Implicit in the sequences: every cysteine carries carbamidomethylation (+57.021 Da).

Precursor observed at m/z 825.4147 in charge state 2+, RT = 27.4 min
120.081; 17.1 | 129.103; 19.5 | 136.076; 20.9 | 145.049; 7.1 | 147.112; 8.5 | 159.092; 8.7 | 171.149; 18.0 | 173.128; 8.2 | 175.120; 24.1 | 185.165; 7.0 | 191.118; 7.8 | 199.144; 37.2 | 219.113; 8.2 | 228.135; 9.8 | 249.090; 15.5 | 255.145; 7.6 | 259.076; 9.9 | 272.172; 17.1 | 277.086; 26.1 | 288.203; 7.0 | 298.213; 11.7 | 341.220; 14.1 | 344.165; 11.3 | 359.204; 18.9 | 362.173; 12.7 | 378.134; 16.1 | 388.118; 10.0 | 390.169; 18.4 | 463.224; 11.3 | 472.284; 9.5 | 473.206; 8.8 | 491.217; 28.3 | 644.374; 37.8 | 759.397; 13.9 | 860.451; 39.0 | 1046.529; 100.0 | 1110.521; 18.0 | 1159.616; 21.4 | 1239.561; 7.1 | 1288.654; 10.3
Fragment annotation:
m/z 175.120: y1
m/z 272.172: y2
m/z 359.204: y3
m/z 472.284: y4
m/z 644.374: y6
m/z 759.397: y7
m/z 860.451: y8
m/z 1046.529: y9
m/z 1159.616: y10
m/z 1288.654: y11
m/z 362.173: b3
m/z 491.217: b4
m/z 255.145: y2-NH3
m/z 344.165: b3-H2O
m/z 473.206: b4-H2O
m/z 463.224: a4
m/z 249.090: int TM(ox)
m/z 259.076: int M(ox)E-H2O
m/z 277.086: int M(ox)E
m/z 378.134: int TM(ox)E
m/z 390.169: int M(ox)EI
m/z 159.092: imm. W
Likeliest peptide: LTM(ox)EIWTDATISPR
Confidence: 0.99
Also possible: n/a
Elemental formula: C72H116N18O24S | Calculated monoisotopic mass: 1648.8131 Da | Matched intensity: 66% | Backbone bonds with an ion: 10 of 13 | Source protein: DNA-directed RNA polymerase subunit alpha (rpoA, A0A0K2G9L2) | Location: 199-212 | Order taken from the database: L1-M3, A9-T10

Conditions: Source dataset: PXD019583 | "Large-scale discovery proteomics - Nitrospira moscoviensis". Sample organism: Nitrospira moscoviensis. Experimental condition: strain: M-1; genome: NZ_CP011801.1; material: cells; medium: NOB mineral salts medium with nitrite; setting: membrane bioreactor, steady state; extract: membrane protein fraction (DDM solubilised). The peptides result from digestion with trypsin. The peptides were measured on Q Exactive.